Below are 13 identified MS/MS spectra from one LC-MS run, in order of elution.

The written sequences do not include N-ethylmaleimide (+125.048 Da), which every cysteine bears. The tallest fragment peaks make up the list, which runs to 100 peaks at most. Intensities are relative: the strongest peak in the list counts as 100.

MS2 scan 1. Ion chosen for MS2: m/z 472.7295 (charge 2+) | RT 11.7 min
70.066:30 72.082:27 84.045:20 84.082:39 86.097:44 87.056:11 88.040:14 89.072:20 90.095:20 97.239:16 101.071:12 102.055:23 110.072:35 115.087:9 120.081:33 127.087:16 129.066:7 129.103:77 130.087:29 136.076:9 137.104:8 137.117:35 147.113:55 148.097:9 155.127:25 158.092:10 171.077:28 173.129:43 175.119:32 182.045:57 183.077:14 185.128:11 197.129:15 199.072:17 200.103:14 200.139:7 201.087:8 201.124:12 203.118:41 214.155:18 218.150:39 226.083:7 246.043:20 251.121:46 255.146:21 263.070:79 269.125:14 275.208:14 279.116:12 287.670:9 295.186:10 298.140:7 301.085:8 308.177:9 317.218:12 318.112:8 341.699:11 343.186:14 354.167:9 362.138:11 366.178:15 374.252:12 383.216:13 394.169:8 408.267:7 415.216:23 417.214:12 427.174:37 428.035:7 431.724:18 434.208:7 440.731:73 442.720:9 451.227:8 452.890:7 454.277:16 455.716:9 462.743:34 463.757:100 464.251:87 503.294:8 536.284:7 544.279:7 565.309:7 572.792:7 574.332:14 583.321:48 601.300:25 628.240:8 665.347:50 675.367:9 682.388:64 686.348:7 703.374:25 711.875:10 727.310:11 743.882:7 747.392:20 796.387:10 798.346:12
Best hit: DM[Oxidation]VEHVAK (very high)
Chemical formula: C39H65N11O14S; Intensity explained: 37%; Bonds covered: 7 of 7; Observed mass: 943.444 Da; Order not fixed by the main ion series: none
Fragment matches:
72.082	V immonium
84.045	E-H2O immonium
84.082	K-NH3 immonium
88.040	a1
102.055	E immonium
110.072	H immonium
129.103	y1-H2O
130.087	y1-NH3
147.113	y1
199.072	b2-CH4SO
200.139	y2-H2O
201.124	y2-NH3
218.150	y2
263.070	b2
298.140	b3-CH4SO
317.218	y3
341.699	y6^2
362.138	b3
366.178	internal VEH
383.216	y7-CH4SO^2
415.216	y7^2
440.731	precursor-CH4SO^2
454.277	y4
565.309	y5-H2O
583.321	y5
628.240	b5
682.388	y6
727.310	b6
798.346	b7

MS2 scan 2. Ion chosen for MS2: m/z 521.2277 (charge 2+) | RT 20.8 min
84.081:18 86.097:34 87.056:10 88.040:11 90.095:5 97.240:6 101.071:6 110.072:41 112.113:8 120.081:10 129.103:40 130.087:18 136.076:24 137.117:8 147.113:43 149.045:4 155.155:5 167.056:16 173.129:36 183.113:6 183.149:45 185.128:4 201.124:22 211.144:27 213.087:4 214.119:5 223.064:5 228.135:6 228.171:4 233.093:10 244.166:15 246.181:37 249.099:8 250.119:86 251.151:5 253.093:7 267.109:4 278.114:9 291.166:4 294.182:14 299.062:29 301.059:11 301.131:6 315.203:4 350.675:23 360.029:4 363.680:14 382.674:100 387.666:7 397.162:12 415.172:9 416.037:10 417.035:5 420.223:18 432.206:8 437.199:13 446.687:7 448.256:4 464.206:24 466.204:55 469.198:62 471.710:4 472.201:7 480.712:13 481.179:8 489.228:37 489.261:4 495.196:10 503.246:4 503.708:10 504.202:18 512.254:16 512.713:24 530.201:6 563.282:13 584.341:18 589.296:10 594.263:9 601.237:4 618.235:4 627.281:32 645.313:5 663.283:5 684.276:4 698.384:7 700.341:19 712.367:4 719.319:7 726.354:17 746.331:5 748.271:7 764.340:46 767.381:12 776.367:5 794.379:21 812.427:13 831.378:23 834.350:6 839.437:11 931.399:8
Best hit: NYHDAM[Oxidation]FK (very high)
Chemical formula: C46H64N12O14S; Intensity explained: 46%; Bonds covered: 7 of 7; Observed mass: 1040.441 Da; Order not fixed by the main ion series: none
Fragment matches:
84.081	K-NH3 immonium
87.056	a1
88.040	D immonium
110.072	H immonium
120.081	F immonium
129.103	y1-H2O
130.087	y1-NH3
136.076	Y immonium
147.113	y1
250.119	a2
278.114	b2
294.182	y2
350.675	y6-CH4SO^2
382.674	y6^2
397.162	b3-H2O
415.172	b3
432.206	y7-CH4SO^2
448.256	y4-CH4SO
464.206	y7^2
481.179	internal DAM[Oxidation]F
489.228	precursor-CH4SO^2
512.254	y4
512.713	precursor-NH3^2
530.201	b4
563.282	y5-CH4SO
601.237	b5
627.281	y5
684.276	b6-CH4SO
700.341	y6-CH4SO
746.331	y6-H2O
748.271	b6
764.340	y6
Probably mixed in: SILHNNDVK [z=2] - b2 201.124, y2 246.181, y5 589.296, y6 726.354, b7 794.379, y7 839.437

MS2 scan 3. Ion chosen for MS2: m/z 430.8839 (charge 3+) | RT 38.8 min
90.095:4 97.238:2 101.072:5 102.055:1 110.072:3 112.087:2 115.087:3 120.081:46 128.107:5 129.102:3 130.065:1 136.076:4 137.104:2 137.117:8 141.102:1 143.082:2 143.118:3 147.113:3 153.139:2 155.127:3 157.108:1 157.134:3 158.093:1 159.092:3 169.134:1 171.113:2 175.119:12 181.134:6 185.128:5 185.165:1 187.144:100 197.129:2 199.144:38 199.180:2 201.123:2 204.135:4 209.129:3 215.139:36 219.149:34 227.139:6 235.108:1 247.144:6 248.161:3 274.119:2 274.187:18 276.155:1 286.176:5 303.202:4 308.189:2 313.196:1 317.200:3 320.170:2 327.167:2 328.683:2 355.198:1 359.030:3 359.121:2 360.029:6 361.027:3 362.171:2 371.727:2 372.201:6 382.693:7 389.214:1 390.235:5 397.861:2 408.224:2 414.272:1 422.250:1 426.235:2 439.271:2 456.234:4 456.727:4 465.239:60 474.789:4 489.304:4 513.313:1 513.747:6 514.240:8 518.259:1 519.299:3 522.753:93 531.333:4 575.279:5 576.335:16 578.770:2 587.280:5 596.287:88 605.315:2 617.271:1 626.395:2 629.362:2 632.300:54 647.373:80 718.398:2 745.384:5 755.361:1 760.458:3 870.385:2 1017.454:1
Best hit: VFDWSHTSRR (very high)
Chemical formula: C57H83N19O16; Intensity explained: 42%; Bonds covered: 7 of 9; Observed mass: 1289.630 Da; Order not fixed by the main ion series: T7-R9
Fragment matches:
110.072	H immonium
112.087	R-NH3 immonium
120.081	F immonium
157.108	y1-H2O
158.093	y1-NH3
159.092	W immonium
175.119	y1
219.149	a2
247.144	b2
274.119	internal WS
320.170	y5-NH3^2
328.683	y5^2
362.171	b3
372.201	y6^2
397.861	y9^3
456.234	y7-H2O^2
456.727	y7-NH3^2
465.239	y7^2
513.747	y8-H2O^2
514.240	y8-NH3^2
519.299	y4
522.753	y8^2
587.280	y9-H2O^2
596.287	y9^2
617.271	b5-H2O
Probably mixed in: TLASVSVGK [z=2] - y1 147.113, y2 204.135, b2 215.139, b3 286.176, y3 303.202, y4 390.235, y5 489.304, y6 576.335, y7 647.373, y8 760.458

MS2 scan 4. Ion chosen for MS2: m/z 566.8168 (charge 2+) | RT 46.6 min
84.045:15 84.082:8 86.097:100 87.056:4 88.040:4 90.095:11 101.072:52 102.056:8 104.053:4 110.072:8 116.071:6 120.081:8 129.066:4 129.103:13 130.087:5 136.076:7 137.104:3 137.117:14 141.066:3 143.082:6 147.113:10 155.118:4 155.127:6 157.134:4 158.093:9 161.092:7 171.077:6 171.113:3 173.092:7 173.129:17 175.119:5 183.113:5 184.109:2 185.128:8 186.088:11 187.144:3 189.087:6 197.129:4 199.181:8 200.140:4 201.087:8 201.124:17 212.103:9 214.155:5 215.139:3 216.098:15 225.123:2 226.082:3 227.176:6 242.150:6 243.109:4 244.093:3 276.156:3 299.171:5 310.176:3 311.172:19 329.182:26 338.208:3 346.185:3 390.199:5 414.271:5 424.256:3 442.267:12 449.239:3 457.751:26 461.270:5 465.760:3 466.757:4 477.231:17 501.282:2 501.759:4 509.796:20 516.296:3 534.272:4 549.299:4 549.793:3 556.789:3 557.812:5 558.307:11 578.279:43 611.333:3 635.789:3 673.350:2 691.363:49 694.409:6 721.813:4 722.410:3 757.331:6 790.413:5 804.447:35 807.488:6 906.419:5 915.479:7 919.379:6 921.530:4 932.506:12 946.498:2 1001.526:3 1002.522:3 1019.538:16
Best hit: LSQLLTSNEK (very high)
Chemical formula: C48H85N13O18; Intensity explained: 70%; Bonds covered: 9 of 9; Observed mass: 1131.619 Da; Order not fixed by the main ion series: none
Fragment matches:
84.045	E-H2O immonium
84.082	K-NH3 immonium
86.097	L/I immonium
87.056	N immonium
101.072	Q immonium
102.056	E immonium
129.103	y1-H2O
130.087	y1-NH3
147.113	y1
161.092	internal TS-CO
171.077	internal TS-H2O
173.129	a2
183.113	b2-H2O
187.144	internal LT-CO
189.087	internal TS
197.129	internal LT-H2O
199.181	internal LL-CO
201.124	b2
214.155	internal QL-CO
215.139	internal LT
216.098	internal SQ
226.082	internal NE-H2O
227.176	internal LL
242.150	internal QL
244.093	internal NE
276.156	y2
311.172	b3-H2O
329.182	b3
346.185	y6^2
390.199	y3
414.271	a4
424.256	b4-H2O
442.267	b4
457.751	y8-H2O^2
466.757	y8^2
477.231	y4
501.759	y9-NH3^2
557.812	precursor-H2O^2
558.307	precursor-NH3^2
578.279	y5
673.350	y6-H2O
691.363	y6
804.447	y7
915.479	y8-NH3
932.506	y8
1001.526	y9-H2O
1002.522	y9-H2O M+1
1019.538	y9

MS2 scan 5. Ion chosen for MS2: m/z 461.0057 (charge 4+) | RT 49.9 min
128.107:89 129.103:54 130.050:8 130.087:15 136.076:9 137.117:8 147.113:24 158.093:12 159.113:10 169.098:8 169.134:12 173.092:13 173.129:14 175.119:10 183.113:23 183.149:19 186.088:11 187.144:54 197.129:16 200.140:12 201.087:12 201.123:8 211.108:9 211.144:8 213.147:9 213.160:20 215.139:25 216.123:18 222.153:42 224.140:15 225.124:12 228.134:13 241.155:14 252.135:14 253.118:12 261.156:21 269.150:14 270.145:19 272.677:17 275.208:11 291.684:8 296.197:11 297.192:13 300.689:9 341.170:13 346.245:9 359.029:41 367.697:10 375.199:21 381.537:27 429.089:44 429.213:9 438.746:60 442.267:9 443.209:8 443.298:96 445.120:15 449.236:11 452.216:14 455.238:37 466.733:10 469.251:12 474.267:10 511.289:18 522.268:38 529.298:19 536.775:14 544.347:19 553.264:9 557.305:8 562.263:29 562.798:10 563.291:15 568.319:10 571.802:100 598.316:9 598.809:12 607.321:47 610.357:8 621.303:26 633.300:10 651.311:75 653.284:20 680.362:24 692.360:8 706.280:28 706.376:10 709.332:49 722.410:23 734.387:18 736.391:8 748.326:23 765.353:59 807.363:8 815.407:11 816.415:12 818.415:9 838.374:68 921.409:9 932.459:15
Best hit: LTVQSVAPINHKEYNK (very high)
Chemical formula: C82H133N23O25; Intensity explained: 26%; Bonds covered: 10 of 15; Observed mass: 1839.994 Da; Order not fixed by the main ion series: L1-T2, V3-Q4, P8-I9, H11-K12, E13-Y14
Fragment matches:
129.103	y1-H2O
130.087	y1-NH3
136.076	Y immonium
147.113	y1
187.144	a2
197.129	b2-H2O
215.139	b2
261.156	y2
296.197	b3-H2O
381.537	y9^3
442.267	b4
466.733	y7^2
511.289	b5-H2O
529.298	b5
553.264	y4
562.798	y9-H2O^2
563.291	y9-NH3^2
571.802	y9^2
598.316	y10-H2O^2
598.809	y10-NH3^2
607.321	y10^2
610.357	b6-H2O
818.415	y6
932.459	y7

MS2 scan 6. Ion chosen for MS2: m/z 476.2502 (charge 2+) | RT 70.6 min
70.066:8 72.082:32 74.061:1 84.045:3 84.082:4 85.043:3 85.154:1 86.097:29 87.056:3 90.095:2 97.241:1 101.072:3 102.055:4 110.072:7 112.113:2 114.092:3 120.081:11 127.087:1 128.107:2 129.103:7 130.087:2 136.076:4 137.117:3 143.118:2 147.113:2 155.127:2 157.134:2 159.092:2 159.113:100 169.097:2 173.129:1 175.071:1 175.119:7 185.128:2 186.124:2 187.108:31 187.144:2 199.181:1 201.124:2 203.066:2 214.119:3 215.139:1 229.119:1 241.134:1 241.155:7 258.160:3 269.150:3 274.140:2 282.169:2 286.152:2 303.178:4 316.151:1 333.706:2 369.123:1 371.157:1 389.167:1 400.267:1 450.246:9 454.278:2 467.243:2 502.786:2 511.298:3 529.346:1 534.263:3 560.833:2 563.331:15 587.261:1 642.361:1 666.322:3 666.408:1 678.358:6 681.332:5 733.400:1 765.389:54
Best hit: SVSDLFQR (very high)
Chemical formula: C41H66N12O14; Intensity explained: 72%; Bonds covered: 6 of 7; Observed mass: 950.486 Da; Order not fixed by the main ion series: S1-V2
Fragment matches:
72.082	V immonium
84.045	Q-NH3 immonium
86.097	L/I immonium
101.072	Q immonium
120.081	F immonium
159.113	a2
169.097	b2-H2O
175.071	internal SD-CO
175.119	y1
187.108	b2
201.124	internal DL-CO
203.066	internal SD
229.119	internal DL
274.140	b3
282.169	y4^2
286.152	y2-NH3
303.178	y2
316.151	internal SDL
371.157	b4-H2O
389.167	b4
450.246	y3
467.243	precursor-H2O^2
563.331	y4
678.358	y5
765.389	y6

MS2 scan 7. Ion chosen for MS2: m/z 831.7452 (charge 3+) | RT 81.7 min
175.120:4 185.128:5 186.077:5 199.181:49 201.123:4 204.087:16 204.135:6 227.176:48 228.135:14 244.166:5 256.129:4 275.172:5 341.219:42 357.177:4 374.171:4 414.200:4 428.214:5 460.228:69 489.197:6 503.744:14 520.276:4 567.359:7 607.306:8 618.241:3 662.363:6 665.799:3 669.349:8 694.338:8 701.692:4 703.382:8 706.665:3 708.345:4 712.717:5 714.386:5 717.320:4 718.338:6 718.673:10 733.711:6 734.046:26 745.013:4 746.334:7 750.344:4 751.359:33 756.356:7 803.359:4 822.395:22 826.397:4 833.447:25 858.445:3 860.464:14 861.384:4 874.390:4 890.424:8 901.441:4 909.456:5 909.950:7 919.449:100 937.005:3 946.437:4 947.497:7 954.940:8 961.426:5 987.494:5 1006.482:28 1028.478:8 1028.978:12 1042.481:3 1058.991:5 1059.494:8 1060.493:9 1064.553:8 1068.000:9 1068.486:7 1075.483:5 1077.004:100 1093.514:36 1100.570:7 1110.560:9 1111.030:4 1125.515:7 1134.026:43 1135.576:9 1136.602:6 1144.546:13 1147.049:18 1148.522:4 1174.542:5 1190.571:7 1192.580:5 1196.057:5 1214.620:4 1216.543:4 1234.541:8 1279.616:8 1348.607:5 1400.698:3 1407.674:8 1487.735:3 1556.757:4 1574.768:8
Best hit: ILNPFEDEKGASVSSPAGSSSSAAGK (very high)
Chemical formula: C105H169N29O41; Intensity explained: 68%; Bonds covered: 19 of 25; Observed mass: 2492.214 Da; Order not fixed by the main ion series: D7-K9, G10-A11, S21-A23, G25-K26
Fragment matches:
199.181	a2
204.135	y2
227.176	b2
228.135	internal LN
256.129	internal SPA
275.172	y3
341.219	b3
374.171	internal PFE
460.228	y11^2
489.197	internal PFED
503.744	y12^2
520.276	y6
607.306	y7
618.241	internal PFEDE
694.338	y8
714.386	b6
718.338	y23^3
718.673	y23^3 M+1
746.334	internal PFEDEK
751.359	y9
756.356	y24^3
822.395	y10
890.424	y20^2
901.441	y11-H2O
919.449	y11
946.437	y21-NH3^2
954.940	y21^2
1006.482	y12
1028.478	y22^2
1028.978	y22^2 M+1
1068.000	y23-H2O^2
1068.486	y23-NH3^2
1077.004	y23^2
1093.514	y13
1125.515	y24-NH3^2
1134.026	y24^2
1190.571	y25^2
1192.580	y14
1279.616	y15
1400.698	b13
1407.674	y17
1487.735	b14
1556.757	b15-H2O
1574.768	b15

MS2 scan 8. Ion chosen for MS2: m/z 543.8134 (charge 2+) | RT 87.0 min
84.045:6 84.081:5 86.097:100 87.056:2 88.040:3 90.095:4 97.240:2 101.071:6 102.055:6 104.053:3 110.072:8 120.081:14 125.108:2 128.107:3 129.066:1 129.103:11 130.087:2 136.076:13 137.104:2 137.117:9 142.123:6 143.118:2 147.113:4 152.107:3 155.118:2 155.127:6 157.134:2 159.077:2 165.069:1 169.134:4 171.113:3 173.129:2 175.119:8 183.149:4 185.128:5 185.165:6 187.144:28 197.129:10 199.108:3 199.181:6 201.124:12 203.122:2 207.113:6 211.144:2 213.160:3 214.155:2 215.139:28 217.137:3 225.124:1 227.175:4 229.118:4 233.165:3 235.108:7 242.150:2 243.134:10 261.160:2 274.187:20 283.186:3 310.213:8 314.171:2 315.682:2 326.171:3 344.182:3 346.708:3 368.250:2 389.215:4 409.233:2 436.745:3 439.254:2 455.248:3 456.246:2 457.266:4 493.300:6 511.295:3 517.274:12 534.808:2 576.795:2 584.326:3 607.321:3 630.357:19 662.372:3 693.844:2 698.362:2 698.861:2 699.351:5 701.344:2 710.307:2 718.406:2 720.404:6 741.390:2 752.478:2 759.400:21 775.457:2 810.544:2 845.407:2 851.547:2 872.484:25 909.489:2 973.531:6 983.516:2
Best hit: LTLEIQDVR (very high)
Chemical formula: C47H83N13O16; Intensity explained: 58%; Bonds covered: 8 of 8; Observed mass: 1085.612 Da; Order not fixed by the main ion series: none
Fragment matches:
84.045	E-H2O immonium
86.097	L/I immonium
88.040	D immonium
101.071	Q immonium
102.055	E immonium
175.119	y1
187.144	a2
197.129	b2-H2O
214.155	internal IQ-CO
215.139	b2
225.124	internal LE-H2O
242.150	internal IQ
243.134	internal LE
274.187	y2
310.213	b3-H2O
315.682	y5^2
326.171	internal TLE-H2O
344.182	internal TLE
389.215	y3
436.745	y7^2
439.254	b4-H2O
456.246	internal IQDV
457.266	b4
517.274	y4
534.808	precursor-H2O^2
630.357	y5
741.390	y6-H2O
759.400	y6
872.484	y7
973.531	y8

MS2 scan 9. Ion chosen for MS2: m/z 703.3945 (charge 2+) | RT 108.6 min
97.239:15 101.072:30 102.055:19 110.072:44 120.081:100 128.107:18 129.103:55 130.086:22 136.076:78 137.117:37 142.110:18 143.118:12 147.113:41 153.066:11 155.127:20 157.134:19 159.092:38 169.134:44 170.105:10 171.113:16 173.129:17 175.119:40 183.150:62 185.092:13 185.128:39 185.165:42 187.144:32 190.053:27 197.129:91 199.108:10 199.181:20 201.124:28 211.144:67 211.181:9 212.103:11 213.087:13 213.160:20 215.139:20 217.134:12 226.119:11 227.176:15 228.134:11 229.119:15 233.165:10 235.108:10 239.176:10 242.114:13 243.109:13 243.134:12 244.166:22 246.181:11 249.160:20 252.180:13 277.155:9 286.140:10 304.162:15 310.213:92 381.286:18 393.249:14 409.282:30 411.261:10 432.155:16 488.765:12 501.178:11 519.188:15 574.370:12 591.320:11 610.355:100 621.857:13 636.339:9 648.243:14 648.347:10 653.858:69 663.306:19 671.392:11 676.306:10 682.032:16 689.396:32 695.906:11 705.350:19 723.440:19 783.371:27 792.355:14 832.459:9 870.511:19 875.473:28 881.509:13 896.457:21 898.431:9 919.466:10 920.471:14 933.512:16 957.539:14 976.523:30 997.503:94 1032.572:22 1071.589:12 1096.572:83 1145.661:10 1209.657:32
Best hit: VPIVTIM[Oxidation]ENFVK (very high)
Chemical formula: C65H108N14O18S; Intensity explained: 38%; Bonds covered: 10 of 11; Observed mass: 1404.774 Da; Order not fixed by the main ion series: E8-N9
Fragment matches:
102.055	E immonium
120.081	F immonium
129.103	y1-H2O
130.086	y1-NH3
147.113	y1
169.134	a2
197.129	b2
246.181	y2
310.213	b3
381.286	a4
393.249	y3
409.282	b4
411.261	internal PIVT
621.857	y11-CH4SO^2
636.339	y5
653.858	y11^2
671.392	precursor-CH4SO^2
783.371	y6
832.459	y7-CH4SO
896.457	y7
997.503	y8
1032.572	y9-CH4SO
1096.572	y9
1145.661	y10-CH4SO
1209.657	y10

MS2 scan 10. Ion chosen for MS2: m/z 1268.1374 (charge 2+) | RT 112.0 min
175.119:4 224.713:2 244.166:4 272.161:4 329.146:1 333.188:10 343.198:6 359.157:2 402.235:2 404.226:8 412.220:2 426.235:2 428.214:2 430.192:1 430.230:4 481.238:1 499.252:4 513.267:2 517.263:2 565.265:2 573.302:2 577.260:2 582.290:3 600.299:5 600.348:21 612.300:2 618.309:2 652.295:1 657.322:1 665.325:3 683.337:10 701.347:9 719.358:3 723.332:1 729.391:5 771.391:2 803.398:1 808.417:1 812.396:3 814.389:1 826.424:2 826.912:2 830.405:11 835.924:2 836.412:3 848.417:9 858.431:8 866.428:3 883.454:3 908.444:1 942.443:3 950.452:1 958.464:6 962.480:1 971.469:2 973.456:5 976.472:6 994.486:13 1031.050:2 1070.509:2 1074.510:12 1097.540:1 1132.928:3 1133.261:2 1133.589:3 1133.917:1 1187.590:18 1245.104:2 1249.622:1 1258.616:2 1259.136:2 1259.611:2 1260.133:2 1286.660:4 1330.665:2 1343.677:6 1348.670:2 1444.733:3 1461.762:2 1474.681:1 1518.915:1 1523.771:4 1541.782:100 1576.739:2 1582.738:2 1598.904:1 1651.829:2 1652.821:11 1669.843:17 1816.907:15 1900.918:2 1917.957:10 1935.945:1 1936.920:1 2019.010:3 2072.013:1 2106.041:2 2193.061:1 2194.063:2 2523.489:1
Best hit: SALASSTTFQPTGVLTDEEPVAGTR (very high)
Chemical formula: C108H175N29O41; Intensity explained: 77%; Bonds covered: 20 of 24; Observed mass: 2534.260 Da; Order not fixed by the main ion series: S1-L3, P20-V21, G23-T24
Fragment matches:
175.119	y1
244.166	a3
272.161	b3
333.188	y3
343.198	b4
402.235	a5
404.226	y4
412.220	b5-H2O
426.235	internal PVAGT
430.230	b5
499.252	b6-H2O
517.263	b6
600.299	b7-H2O
600.348	y6
618.309	b7
701.347	b8-H2O
719.358	b8
729.391	y7
771.391	y15^2
826.424	y16-H2O^2
826.912	y16-NH3^2
848.417	b9-H2O
858.431	y8
866.428	b9
973.456	y9
976.472	b10-H2O
994.486	b10
1074.510	y10
1187.590	y11
1259.136	precursor-H2O^2
1259.611	precursor-NH3^2
1286.660	y12
1330.665	b14-H2O
1343.677	y13
1348.670	b14
1444.733	y14
1461.762	b15
1523.771	y15-H2O
1541.782	y15
1651.829	y16-H2O
1652.821	y16-NH3
1669.843	y16
1816.907	y17
1900.918	y18-NH3
1917.957	y18
2019.010	y19
2106.041	y20
2193.061	y21
2194.063	y21 M+1

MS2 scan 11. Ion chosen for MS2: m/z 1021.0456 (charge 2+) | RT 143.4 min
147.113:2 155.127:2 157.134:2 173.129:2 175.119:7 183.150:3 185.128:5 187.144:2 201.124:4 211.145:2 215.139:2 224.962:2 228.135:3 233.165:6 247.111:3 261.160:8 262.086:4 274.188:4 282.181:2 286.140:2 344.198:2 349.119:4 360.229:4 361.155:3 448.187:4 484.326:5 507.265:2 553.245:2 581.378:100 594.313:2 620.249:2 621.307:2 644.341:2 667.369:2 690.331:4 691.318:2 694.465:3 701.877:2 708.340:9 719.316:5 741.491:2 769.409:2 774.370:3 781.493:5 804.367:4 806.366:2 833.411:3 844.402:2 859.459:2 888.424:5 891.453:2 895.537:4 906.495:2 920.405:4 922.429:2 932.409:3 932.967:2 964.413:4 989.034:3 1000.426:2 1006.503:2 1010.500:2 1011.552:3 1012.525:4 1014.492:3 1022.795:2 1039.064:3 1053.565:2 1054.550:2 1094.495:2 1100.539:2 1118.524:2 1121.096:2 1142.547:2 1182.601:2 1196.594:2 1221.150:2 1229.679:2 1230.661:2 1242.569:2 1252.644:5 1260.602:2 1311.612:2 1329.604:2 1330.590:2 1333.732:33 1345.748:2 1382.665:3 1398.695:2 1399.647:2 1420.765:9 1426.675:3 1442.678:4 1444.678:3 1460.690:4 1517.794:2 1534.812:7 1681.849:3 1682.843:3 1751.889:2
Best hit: FIVM[Oxidation]NSPCLNSIPPIVR (high)
Chemical formula: C92H149N23O25S2; Intensity explained: 66%; Bonds covered: 12 of 16; Observed mass: 2040.077 Da; Order not fixed by the main ion series: F1-I2, P7-L9, P14-I15
Fragment matches:
173.129	internal SI-CO
175.119	y1
183.150	internal IP-CO
201.124	internal SI
211.145	internal IP
228.135	internal LN
233.165	a2
247.111	internal VM[Oxidation]
261.160	b2
262.086	internal M[Oxidation]N
274.188	y2
349.119	internal M[Oxidation]NS
360.229	b3
361.155	internal VM[Oxidation]N
448.187	internal VM[Oxidation]NS
484.326	y4
507.265	b4
553.245	internal PCLN
581.378	y5
621.307	b5
644.341	b6-CH4SO
667.369	y11^2
690.331	b6-H2O
691.318	b6-NH3
694.465	y6
701.877	y12-H2O^2
708.340	b6
781.493	y7
895.537	y8
989.034	precursor-CH4SO^2
1012.525	precursor-NH3^2
1242.569	b10-H2O
1329.604	b11-H2O
1330.590	b11-NH3
1333.732	y11
1420.765	y12
1442.678	b12-H2O
1460.690	b12
1517.794	y13-NH3
1534.812	y13
1681.849	y14
1682.843	y14 M+1

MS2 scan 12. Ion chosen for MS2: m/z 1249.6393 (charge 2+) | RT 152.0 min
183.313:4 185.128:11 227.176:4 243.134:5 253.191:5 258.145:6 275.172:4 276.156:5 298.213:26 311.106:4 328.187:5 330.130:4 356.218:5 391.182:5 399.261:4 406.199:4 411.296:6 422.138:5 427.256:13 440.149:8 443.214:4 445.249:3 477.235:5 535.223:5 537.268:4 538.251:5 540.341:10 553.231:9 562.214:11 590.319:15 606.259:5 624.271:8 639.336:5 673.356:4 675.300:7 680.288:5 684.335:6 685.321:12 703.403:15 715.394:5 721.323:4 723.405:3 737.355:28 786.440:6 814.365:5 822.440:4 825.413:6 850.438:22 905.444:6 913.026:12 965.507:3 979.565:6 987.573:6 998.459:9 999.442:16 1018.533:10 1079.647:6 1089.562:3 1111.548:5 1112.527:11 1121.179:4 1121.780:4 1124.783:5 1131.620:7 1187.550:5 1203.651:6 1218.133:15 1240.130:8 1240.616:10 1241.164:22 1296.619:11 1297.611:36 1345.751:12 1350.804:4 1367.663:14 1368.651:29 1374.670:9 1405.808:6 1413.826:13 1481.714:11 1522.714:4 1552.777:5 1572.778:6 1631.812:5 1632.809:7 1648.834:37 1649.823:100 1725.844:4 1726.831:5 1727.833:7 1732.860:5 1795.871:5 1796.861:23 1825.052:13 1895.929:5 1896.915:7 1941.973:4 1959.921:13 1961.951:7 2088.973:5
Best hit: LAIIEYM[Oxidation]PALAGQLGQEFFDQK (very high)
Chemical formula: C115H176N26O34S; Intensity explained: 29%; Bonds covered: 14 of 21; Observed mass: 2497.264 Da; Order not fixed by the main ion series: L1-A2, P8-A9, G12-Q13, G15-E17, F19-D20, Q21-K22
Fragment matches:
185.128	b2
258.145	y2-NH3
275.172	y2
298.213	b3
356.218	internal IIE
406.199	internal IEY
411.296	b4
422.138	internal EYM[Oxidation]-H2O
427.256	internal AIIE
440.149	internal EYM[Oxidation]
537.268	y4
540.341	b5
553.231	internal IEYM[Oxidation]
684.335	y5
703.403	b6
786.440	b7-CH4SO
822.440	a7
850.438	b7
998.459	y8
1018.533	b9
1111.548	y9
1131.620	b10
1296.619	y11
1367.663	y12
1631.812	y15-NH3
1632.809	y15-NH3 M+1
1648.834	y15
1795.871	y16

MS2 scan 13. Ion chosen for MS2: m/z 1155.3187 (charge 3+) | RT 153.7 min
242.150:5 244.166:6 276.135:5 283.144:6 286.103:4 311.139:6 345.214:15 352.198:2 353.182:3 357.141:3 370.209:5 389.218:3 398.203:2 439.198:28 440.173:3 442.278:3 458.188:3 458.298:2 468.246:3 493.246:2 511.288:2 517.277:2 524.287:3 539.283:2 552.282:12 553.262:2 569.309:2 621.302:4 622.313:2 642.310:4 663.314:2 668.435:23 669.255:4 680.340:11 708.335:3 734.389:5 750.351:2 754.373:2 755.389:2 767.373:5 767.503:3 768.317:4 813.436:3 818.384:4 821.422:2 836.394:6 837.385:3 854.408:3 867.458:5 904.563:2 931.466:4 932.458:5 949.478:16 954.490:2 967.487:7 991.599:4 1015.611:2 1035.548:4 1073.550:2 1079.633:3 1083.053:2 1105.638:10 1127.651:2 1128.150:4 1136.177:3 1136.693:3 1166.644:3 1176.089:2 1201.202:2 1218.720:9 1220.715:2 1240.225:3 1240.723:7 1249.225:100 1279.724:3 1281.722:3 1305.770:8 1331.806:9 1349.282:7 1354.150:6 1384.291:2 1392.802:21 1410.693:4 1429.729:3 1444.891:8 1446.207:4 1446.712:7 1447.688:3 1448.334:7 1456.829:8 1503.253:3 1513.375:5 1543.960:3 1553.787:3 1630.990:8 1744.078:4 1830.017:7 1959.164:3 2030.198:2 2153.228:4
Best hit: YFQLQSSIPELQASQLSVLLLNSHVPLITPK (very high)
Chemical formula: C160H259N39O46; Intensity explained: 71%; Bonds covered: 25 of 30; Observed mass: 3462.934 Da; Order not fixed by the main ion series: Y1-F2, P9-E10, S14-Q15, P26-L27, P30-K31
Fragment matches:
242.150	internal QL
244.166	y2
276.135	internal FQ
283.144	a2
311.139	b2
345.214	y3
370.209	internal QLQ
389.218	internal FQL
439.198	b3
458.298	y4
468.246	internal PELQ
517.277	internal FQLQ
524.287	a4
539.283	internal PELQA
552.282	b4
663.314	b5-NH3
668.435	y6
680.340	b5
750.351	b6-NH3
767.373	b6
767.503	y7
836.394	b7-H2O
837.385	b7-NH3
854.408	b7
904.563	y8
949.478	b8-H2O
967.487	b8
991.599	y9
1015.611	y19^2
1079.633	y20^2
1105.638	y10
1136.177	y21^2
1218.720	y11
1240.225	y23-H2O^2
1240.723	y23-NH3^2
1249.225	y23^2
1305.770	y24^2
1331.806	y12
1349.282	y25^2
1384.291	y26-NH3^2
1392.802	y26^2
1444.891	y13
1456.829	y27^2
1513.375	y28^2
1543.960	y14
1630.990	y15
1744.078	y16
1959.164	y18
2030.198	y19

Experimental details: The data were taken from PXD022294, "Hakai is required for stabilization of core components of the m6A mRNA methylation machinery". The sample was taken from Drosophila melanogaster. Sample details: strain: S2R+; material: cells; silac mix: Hakai knockdown (heavy) vs lacZ control knockdown (light), forward. Digested with trypsin. Instrument: Q Exactive Plus; fragmentation: HCD.